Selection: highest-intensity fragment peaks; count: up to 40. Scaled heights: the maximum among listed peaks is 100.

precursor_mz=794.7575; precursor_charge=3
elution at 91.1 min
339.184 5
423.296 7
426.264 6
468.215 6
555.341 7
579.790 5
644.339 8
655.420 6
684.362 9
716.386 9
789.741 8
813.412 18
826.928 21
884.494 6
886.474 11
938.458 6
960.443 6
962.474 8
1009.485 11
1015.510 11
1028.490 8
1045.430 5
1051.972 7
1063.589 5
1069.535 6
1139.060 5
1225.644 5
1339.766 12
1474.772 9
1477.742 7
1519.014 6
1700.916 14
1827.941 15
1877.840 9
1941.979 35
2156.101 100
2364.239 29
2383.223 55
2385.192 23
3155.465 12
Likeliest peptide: LITINQQW[Dioxidation]KPIEELQNVQR
P(correct): 0.40
Also possible: other (0.60)
Measured neutral mass: 2381.251 Da
Peaks accounted for:
b4-H2O	423.296
b5	555.341
y5	644.339
b13++	813.412
y7	886.474
y15-H2O++	962.474
y8	1015.510
y17-H2O++	1069.535
y10	1225.644
y14	1827.941
y15	1941.979
y17	2156.101

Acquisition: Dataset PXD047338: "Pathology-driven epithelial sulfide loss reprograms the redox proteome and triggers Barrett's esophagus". The sample analysed here came from Homo sapiens. Conditions of this sample: material: esophageal biopsy. The sample was digested using trypsin. For these measurements the instrument was timsTOF Pro 2.